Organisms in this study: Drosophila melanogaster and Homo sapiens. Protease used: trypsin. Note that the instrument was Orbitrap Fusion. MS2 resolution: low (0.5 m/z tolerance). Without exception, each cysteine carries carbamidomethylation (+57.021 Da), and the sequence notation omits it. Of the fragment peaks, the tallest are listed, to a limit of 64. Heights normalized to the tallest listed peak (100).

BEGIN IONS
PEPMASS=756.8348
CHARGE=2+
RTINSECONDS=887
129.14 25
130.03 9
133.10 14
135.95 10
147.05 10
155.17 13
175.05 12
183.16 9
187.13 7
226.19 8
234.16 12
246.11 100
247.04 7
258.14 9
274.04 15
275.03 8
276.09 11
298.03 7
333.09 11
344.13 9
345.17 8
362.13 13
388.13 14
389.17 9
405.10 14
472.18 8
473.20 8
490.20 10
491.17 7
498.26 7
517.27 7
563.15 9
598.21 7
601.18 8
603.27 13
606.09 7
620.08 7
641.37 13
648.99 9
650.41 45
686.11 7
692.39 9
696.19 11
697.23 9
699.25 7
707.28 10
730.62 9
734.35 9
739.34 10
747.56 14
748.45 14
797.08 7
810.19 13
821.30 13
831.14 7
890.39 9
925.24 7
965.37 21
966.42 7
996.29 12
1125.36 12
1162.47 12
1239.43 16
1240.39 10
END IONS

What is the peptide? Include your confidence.
CINCGSSMLQQSK
Estimated probability: 99%
Could also be: none found

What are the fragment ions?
{"y1": 147.05, "y2": 234.16, "y3": 362.13, "y4": 490.20, "y5": 603.27, "y6": 734.35, "y7": 821.30, "y9": 965.37, "y10": 1125.36, "y10(2+)": 563.15, "y11": 1239.43, "y11(2+)": 620.08, "b2": 274.04, "b3": 388.13, "y3-H2O": 344.13, "y4-H2O": 472.18, "y8-H2O": 890.39, "a1": 133.10, "a2": 246.11, "y9 iso1": 966.42, "y11 iso1": 1240.39}